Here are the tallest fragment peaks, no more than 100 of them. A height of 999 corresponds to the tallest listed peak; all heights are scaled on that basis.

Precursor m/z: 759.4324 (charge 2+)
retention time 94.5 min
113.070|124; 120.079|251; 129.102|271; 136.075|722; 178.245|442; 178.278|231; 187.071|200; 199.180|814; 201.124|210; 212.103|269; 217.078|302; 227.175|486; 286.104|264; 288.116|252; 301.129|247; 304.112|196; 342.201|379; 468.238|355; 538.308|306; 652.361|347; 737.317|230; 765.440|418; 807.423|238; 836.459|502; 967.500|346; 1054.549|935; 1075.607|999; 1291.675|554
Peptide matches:
1. ILDTPNVLAISYAK (strong, 90%)
PTMs: none; Formula: C70H116N16O21; Monoisotopic mass: 1516.8501 Da; Precursor error: +0.1 ppm; Cleavages seen: 6 of 13; Observed mass: 1516.850 Da; Stretches of unproven order: P5-V7, A9-I10, S11-K14
Peak assignments: 1075.607: y10 | 199.180: a2 | 136.075: immonium Y | 1291.675: y12 | 227.175: b2 | 765.440: y7 | 342.201: b3 | 468.238: y4 | 652.361: y6 | 538.308: y10(2+) | 217.078: int. DT | 129.102: y1-H2O | 212.103: int. PN | 201.124: y2-NH3

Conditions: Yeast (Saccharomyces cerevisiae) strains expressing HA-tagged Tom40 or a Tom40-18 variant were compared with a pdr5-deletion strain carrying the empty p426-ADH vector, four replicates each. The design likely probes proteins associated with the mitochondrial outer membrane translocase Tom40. Experimental condition: organism: Saccharomyces cerevisiae. Digestion: trypsin. Ions fragmented via HCD.